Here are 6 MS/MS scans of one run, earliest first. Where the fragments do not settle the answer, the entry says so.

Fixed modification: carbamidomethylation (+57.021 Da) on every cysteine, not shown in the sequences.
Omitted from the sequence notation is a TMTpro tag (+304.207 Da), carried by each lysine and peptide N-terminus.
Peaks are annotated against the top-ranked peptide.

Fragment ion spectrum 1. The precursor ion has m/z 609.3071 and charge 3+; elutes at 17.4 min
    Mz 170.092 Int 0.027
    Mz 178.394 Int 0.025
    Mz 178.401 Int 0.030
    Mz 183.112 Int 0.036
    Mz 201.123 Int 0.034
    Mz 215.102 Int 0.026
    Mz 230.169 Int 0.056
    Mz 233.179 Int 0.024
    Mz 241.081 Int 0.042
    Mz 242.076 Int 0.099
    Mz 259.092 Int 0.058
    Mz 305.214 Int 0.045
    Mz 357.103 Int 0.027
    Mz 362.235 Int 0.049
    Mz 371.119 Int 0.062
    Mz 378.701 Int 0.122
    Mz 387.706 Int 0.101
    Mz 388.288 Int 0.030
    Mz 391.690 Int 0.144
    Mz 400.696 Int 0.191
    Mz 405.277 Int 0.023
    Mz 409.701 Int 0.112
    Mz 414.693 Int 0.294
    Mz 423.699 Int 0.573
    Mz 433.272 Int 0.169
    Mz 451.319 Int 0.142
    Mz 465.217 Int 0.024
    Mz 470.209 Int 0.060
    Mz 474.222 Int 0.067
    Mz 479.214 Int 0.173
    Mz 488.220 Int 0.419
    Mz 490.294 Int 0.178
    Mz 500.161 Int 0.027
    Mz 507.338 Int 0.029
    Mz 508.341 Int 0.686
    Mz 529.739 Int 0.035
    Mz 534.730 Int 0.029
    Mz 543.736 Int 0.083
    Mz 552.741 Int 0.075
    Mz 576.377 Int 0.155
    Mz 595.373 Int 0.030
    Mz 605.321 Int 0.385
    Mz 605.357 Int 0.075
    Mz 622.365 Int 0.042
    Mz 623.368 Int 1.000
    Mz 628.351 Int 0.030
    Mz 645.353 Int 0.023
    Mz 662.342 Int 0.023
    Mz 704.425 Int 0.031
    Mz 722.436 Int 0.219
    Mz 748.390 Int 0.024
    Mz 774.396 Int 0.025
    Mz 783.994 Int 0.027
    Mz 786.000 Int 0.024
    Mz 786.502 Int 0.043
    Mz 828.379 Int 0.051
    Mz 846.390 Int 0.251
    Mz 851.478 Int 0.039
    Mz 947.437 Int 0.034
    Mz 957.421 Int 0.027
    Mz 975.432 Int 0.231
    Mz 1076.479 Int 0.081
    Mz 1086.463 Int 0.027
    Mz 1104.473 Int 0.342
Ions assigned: 215.102 -> VD internal, 241.081 -> EE-H2O internal, 242.076 -> DGS(-h2o) internal, 259.092 -> EE internal, 305.214 -> tag ion, 357.103 -> DGS(-h2o)D internal, 362.235 -> b1, 371.119 -> GS(-h2o)DE internal, 405.277 -> a2, 433.272 -> b2, 451.319 -> y1, 465.217 -> y11+++, 490.294 -> b3, 508.341 -> y2, 605.321 -> b4, 605.357 -> y3-H2O, 623.368 -> y3, 662.342 -> b5, 704.425 -> y4-H2O, 722.436 -> y4, 828.379 -> b7-H2O, 846.390 -> b7, 851.478 -> y5, 947.437 -> a8, 957.421 -> b8-H2O, 975.432 -> b8, 1076.479 -> a9, 1086.463 -> b9-H2O, 1104.473 -> b9
Hits:
1) GAGDGS(-h2o)DEEVDGK (confidence 85%)
Explained intensity: 58% | From protein: Myosin-9 (MYH9, P35579)

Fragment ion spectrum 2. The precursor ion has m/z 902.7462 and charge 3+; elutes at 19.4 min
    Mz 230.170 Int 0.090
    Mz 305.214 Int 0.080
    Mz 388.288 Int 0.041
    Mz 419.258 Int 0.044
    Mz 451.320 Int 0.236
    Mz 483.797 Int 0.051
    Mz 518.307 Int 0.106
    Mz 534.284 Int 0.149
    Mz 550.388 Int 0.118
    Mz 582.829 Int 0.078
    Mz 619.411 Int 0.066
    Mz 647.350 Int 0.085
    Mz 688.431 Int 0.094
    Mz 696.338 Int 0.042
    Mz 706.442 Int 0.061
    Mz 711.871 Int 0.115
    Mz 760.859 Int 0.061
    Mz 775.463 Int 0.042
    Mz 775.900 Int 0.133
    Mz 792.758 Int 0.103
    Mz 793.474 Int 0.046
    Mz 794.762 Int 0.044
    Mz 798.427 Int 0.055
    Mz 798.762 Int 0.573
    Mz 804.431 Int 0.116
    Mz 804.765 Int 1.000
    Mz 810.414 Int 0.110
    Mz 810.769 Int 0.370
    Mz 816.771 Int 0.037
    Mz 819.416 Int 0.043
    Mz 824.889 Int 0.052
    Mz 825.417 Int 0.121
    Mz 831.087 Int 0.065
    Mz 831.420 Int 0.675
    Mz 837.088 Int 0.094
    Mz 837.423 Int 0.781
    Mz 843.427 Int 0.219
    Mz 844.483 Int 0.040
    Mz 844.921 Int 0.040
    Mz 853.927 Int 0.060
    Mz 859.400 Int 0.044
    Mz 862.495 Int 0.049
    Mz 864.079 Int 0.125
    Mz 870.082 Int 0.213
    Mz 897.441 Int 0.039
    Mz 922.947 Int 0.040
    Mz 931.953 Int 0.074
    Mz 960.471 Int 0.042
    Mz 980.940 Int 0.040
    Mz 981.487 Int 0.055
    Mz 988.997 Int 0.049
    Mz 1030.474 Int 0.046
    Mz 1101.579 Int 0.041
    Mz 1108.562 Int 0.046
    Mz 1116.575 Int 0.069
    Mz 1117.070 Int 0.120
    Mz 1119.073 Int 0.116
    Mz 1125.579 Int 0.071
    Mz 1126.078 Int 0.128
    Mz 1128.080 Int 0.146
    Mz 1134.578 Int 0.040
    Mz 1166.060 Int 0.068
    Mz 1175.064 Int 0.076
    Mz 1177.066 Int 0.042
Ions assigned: none made
Hits: none found

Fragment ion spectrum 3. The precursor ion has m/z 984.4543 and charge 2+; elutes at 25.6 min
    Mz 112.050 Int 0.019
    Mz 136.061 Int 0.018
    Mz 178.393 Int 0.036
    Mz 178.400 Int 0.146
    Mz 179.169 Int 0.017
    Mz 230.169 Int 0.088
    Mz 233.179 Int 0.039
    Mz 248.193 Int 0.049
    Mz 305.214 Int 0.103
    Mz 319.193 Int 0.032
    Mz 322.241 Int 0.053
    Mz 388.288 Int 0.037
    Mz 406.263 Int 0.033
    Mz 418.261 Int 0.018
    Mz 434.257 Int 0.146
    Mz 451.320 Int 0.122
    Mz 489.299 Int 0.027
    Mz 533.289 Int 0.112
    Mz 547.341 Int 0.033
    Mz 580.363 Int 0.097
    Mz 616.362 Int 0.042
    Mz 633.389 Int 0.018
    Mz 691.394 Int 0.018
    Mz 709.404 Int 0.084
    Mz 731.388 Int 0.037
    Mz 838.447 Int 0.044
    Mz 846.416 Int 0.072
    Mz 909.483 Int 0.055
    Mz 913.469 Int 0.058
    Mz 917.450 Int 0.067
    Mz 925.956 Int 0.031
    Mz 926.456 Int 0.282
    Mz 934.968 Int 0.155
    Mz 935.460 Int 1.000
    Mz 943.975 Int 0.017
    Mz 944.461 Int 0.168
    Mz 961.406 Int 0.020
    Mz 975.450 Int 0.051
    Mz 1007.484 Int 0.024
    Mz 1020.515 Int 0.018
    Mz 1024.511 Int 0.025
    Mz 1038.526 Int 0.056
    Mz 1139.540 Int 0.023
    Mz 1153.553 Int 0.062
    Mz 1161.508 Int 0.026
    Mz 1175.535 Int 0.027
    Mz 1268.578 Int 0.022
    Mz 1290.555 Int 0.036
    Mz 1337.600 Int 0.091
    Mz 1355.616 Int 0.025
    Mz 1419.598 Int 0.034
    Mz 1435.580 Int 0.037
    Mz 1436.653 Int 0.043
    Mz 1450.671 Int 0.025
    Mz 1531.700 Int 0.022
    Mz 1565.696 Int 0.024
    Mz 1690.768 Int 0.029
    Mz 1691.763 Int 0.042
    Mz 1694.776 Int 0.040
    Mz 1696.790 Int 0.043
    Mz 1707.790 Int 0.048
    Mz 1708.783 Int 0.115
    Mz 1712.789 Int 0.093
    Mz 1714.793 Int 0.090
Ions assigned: 305.214 -> tag ion, 406.263 -> a1, 434.257 -> b1, 580.363 -> y2, 691.394 -> y3-H2O, 709.404 -> y3, 838.447 -> y4, 909.483 -> y5, 935.460 -> precursor-H3PO4++, 975.450 -> precursor-H2O++, 1020.515 -> y6-H2O, 1038.526 -> y6, 1153.553 -> y7, 1268.578 -> y8, 1290.555 -> b9-H3PO4, 1337.600 -> y9-H3PO4, 1435.580 -> y9
Hits:
1) EVS(ph)DDEAEEKE (confidence 99%)
Explained intensity: 43% | From protein: Heat shock protein HSP 90-alpha (HSP90AA1, P07900) | Cleavage: one end was not made by the enzyme

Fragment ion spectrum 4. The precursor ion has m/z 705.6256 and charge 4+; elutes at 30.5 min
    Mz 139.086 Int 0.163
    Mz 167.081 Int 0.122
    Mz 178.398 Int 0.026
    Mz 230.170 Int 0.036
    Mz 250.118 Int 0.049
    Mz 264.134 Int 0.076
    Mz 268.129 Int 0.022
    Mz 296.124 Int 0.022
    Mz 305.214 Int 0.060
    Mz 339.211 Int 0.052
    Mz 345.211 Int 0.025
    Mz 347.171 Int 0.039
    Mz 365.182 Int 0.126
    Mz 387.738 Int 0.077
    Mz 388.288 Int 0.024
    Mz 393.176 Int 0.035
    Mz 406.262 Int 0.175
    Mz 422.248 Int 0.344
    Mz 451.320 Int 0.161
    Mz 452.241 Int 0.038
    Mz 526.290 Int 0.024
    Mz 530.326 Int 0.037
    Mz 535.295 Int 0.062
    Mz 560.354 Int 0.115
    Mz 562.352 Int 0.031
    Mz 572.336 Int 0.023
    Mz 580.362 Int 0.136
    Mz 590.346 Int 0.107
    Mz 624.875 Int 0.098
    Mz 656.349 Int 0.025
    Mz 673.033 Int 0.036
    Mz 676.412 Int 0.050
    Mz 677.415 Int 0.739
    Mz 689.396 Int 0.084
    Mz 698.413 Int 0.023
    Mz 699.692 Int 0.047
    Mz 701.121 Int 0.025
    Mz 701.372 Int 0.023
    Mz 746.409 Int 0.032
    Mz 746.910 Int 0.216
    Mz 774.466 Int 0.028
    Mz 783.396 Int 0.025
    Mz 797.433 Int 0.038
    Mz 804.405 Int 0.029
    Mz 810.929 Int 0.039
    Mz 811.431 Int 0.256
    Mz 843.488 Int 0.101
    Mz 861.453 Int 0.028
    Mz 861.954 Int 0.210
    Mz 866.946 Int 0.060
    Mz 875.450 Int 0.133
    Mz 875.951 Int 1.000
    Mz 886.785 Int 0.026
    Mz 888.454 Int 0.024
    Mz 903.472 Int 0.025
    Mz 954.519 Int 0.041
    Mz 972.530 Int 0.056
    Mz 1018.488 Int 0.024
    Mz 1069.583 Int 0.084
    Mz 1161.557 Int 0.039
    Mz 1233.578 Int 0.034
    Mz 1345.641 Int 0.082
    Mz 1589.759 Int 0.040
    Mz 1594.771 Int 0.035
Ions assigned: 139.086 -> S(-h2o)P-CO internal, 167.081 -> S(-h2o)P internal, 264.134 -> S(-h2o)PP internal, 296.124 -> PES(-h2o) internal, 305.214 -> tag ion, 339.211 -> y3++, 387.738 -> y4++, 393.176 -> PES(-h2o)P internal, 406.262 -> b1, 422.248 -> y5++, 451.320 -> y1, 526.290 -> y7-H2O++, 535.295 -> y7++, 560.354 -> b5++, 562.352 -> a3, 572.336 -> b3-H2O, 580.362 -> y2, 590.346 -> b3, 624.875 -> b6++, 677.415 -> y3, 689.396 -> b7++, 701.121 -> precursor-H2O++++, 701.372 -> precursor-NH3++++, 746.910 -> b8++, 774.466 -> y4, 811.431 -> b9++, 843.488 -> y5, 866.946 -> b10-H2O++, 875.951 -> b10++, 903.472 -> PKEED internal, 954.519 -> y6-H2O, 972.530 -> y6, 1069.583 -> y7
Hits:
1) TPSPKEEDEEPES(-h2o)PPEK (confidence 90%)
Explained intensity: 76% | From protein: Nuclear ubiquitous casein and cyclin-dependent kinase substrate 1 (NUCKS1, Q9H1E3)

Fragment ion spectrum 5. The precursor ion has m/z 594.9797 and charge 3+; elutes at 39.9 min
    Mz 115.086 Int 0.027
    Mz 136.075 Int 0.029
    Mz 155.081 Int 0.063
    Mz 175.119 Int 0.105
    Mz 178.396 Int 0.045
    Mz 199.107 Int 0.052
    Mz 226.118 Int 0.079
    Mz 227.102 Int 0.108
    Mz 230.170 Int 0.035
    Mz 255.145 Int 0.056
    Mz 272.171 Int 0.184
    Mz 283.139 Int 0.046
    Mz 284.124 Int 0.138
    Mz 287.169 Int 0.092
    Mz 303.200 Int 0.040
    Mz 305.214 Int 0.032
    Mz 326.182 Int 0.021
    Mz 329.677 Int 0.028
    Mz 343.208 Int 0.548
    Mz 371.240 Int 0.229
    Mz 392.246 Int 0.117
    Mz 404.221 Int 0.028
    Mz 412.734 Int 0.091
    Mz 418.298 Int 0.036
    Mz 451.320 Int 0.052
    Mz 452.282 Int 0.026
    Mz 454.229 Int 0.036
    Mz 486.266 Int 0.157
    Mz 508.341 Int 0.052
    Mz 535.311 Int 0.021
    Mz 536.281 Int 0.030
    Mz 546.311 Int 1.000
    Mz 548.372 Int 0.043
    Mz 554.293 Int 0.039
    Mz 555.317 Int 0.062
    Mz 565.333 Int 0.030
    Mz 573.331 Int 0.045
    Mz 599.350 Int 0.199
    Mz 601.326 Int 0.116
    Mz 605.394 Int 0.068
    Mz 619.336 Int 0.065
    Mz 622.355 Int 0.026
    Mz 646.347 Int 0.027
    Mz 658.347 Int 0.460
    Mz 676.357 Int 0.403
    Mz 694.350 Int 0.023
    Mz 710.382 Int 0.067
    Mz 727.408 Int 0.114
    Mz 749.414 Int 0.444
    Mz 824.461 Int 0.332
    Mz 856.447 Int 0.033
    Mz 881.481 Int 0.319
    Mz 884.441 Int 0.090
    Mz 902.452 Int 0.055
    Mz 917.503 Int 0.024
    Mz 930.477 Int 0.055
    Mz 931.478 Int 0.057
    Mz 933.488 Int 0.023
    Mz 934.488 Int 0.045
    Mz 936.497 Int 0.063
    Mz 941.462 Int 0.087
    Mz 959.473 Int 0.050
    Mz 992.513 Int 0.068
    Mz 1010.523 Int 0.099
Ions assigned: 155.081 -> GP internal, 175.119 -> y1, 199.107 -> PE-CO internal, 226.118 -> PQ internal, 227.102 -> PE internal, 255.145 -> y2-NH3, 272.171 -> y2, 283.139 -> GPQ internal, 284.124 -> GPE internal, 305.214 -> tag ion, 371.240 -> y3, 392.246 -> b1, 404.221 -> y7-NH3++, 412.734 -> y7++, 454.229 -> PQLD internal, 486.266 -> y4, 554.293 -> y10++, 599.350 -> y5, 601.326 -> b4-H2O, 619.336 -> b4, 658.347 -> b5-H2O, 676.357 -> b5, 710.382 -> y6-NH3, 727.408 -> y6, 824.461 -> y7, 881.481 -> y8, 884.441 -> b7-H2O, 902.452 -> b7, 931.478 -> a8, 941.462 -> b8-H2O, 959.473 -> b8, 992.513 -> y9-H2O, 1010.523 -> y9
Hits:
1) SS(-h2o)SAGPEGPQLDVPR (confidence 45%)
2) SSS(-h2o)AGPEGPQLDVPR (confidence 45%)
The peaks do not settle the modification site.
From protein: Protein CBFA2T3 (CBFA2T3, O75081)

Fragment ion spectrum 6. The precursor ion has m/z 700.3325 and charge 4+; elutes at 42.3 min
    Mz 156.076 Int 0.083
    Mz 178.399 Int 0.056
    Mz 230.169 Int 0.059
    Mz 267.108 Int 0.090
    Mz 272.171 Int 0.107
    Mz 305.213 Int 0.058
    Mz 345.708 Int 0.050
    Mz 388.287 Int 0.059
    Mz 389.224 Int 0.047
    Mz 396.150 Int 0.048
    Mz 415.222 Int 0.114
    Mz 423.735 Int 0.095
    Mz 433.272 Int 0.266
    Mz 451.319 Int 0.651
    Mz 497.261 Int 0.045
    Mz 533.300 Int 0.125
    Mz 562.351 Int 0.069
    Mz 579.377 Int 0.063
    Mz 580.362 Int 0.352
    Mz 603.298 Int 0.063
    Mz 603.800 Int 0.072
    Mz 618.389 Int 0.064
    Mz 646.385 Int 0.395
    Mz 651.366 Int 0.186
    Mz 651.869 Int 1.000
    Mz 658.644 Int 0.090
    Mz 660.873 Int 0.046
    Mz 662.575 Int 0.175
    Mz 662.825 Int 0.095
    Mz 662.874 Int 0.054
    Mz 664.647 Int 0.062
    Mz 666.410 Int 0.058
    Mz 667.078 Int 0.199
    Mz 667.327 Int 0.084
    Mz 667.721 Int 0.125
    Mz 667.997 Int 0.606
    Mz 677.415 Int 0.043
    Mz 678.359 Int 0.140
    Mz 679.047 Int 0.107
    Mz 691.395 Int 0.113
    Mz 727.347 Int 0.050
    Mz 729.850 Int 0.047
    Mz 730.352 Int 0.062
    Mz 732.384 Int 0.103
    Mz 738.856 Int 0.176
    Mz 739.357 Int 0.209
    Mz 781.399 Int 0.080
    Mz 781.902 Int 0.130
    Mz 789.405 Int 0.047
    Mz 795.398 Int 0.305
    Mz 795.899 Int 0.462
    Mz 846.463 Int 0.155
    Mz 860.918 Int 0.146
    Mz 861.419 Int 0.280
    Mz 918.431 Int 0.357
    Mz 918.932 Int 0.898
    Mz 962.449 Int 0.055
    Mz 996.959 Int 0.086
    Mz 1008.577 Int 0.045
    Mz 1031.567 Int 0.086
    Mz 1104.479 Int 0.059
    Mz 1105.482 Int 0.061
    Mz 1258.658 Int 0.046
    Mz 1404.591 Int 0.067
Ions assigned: 305.213 -> tag ion, 345.708 -> y3-H2O++, 389.224 -> y4-H3PO4++, 433.272 -> b1, 451.319 -> y1, 562.351 -> y2-H2O, 580.362 -> y2, 603.298 -> b8++, 603.800 -> b8++ M+1, 691.395 -> y3-NH3, 729.850 -> b11-H2O++, 730.352 -> b11-H2O++ M+1, 732.384 -> b4, 738.856 -> b11++, 739.357 -> b11++ M+1, 789.405 -> b5, 795.398 -> b12++, 795.899 -> b12++ M+1, 860.918 -> b13++, 861.419 -> b13++ M+1, 918.431 -> b14++, 918.932 -> b14++ M+1, 962.449 -> y5
Hits:
1) QPSDGMERPSSLMDSS(ph)QEK via the M+1 peak (confidence 85%)
2) QPSDGMERPSSLMDS(ph)SQEK via the M+1 peak (confidence 15%)
The peaks do not settle the modification site.
Explained intensity: 48% | From protein: Regulation of nuclear pre-mRNA domain-containing protein 2 (RPRD2, Q5VT52)

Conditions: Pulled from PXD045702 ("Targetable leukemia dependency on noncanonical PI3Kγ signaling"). The biological material was derived from Homo sapiens. Experimental condition: extract: phosphopeptide enrichment (Fe-NTA). Proteins were digested with trypsin. The measurements used Orbitrap Fusion Lumos as the mass spectrometer and HCD for fragmentation.